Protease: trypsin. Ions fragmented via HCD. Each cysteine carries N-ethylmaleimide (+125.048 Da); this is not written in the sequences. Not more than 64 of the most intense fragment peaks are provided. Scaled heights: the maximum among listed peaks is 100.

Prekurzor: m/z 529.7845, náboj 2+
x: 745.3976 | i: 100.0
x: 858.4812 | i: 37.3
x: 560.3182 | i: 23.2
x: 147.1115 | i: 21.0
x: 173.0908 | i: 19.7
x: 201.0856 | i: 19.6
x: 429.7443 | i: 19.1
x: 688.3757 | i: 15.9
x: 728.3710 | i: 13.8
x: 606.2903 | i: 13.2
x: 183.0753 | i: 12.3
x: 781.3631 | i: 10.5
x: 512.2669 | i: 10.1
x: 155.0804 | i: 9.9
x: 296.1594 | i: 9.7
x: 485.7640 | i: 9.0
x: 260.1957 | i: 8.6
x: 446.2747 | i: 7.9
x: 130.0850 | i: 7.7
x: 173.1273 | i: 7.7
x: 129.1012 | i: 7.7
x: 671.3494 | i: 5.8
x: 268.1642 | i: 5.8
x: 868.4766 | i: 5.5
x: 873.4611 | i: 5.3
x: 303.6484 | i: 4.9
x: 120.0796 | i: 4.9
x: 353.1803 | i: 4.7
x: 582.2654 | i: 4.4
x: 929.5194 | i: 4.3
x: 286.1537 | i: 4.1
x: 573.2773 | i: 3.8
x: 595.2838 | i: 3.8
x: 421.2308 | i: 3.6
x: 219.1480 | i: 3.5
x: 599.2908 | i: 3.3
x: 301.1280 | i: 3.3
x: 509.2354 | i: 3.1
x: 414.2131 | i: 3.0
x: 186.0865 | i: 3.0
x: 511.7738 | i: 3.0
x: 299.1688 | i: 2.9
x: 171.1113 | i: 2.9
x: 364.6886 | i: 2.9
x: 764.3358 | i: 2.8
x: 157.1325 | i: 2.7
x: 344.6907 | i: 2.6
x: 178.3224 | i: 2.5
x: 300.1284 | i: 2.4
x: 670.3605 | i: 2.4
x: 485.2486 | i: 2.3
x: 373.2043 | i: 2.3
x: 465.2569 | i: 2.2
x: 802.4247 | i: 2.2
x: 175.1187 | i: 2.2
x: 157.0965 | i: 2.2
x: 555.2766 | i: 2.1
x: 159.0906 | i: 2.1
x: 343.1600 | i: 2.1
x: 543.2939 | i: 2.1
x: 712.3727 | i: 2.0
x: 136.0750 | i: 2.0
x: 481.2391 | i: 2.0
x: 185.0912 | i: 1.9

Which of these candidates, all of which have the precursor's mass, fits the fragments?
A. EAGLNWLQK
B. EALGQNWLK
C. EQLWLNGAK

EALGQNWLK, labeled B.

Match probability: 99%
Peak labels:
129.1012 y_1-H2O
130.0850 y_1-NH3
147.1115 y_1
159.0906 imm W
171.1113 int LG
173.0908 a_2
183.0753 b_2-H2O
186.0865 int GQ
201.0856 b_2
260.1957 y_2
296.1594 b_3-H2O
299.1688 int LGQ
300.1284 int GQN
301.1280 int NW
344.6907 y_5++
353.1803 b_4-H2O
364.6886 y_6-NH3++
373.2043 y_6++
414.2131 int NWL
421.2308 y_7-NH3++
429.7443 y_7++
446.2747 y_3
465.2569 y_8++
481.2391 b_5-H2O
543.2939 y_4-NH3
560.3182 y_4
595.2838 b_6-H2O
671.3494 y_5-NH3
688.3757 y_5
728.3710 y_6-NH3
745.3976 y_6
781.3631 b_7-H2O
858.4812 y_7
929.5194 y_8